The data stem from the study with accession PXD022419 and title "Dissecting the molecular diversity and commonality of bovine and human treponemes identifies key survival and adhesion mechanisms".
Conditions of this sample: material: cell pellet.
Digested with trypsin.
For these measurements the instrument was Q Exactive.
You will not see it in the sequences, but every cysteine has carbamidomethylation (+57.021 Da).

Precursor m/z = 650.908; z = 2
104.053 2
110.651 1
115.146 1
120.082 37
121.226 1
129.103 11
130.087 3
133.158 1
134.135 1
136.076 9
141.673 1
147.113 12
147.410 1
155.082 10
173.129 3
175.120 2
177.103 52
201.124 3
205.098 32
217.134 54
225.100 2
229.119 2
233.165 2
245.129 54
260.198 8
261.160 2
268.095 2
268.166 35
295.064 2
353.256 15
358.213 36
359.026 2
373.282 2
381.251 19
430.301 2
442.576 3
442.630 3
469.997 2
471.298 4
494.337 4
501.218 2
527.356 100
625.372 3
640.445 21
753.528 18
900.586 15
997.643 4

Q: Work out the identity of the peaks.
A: 527.356 -> y5, 245.129 -> int(PF), 217.134 -> int(PF-CO), 177.103 -> a2, 120.082 -> imm. F, 358.213 -> int(PFI), 268.166 -> int(IPG), 205.098 -> b2, 640.445 -> y6, 381.251 -> int(IIPG), 753.528 -> y7, 900.586 -> y8, 147.113 -> y1, 129.103 -> y1-H2O, 155.082 -> int(PG), 260.198 -> y2, 471.298 -> int(PFII), 997.643 -> y9, 625.372 -> int(PFIIPG), 130.087 -> y1-NH3, 261.160 -> int(FI), 233.165 -> int(FI-CO), 373.282 -> y3, 430.301 -> y4

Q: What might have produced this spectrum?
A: GFVPFIIPGLIK (prob. 99%)

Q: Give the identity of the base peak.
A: m/z: 527.356 | Ion: y5 | Description: the last 5 residues (PGLIK), charge 1+

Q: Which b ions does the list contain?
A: b2.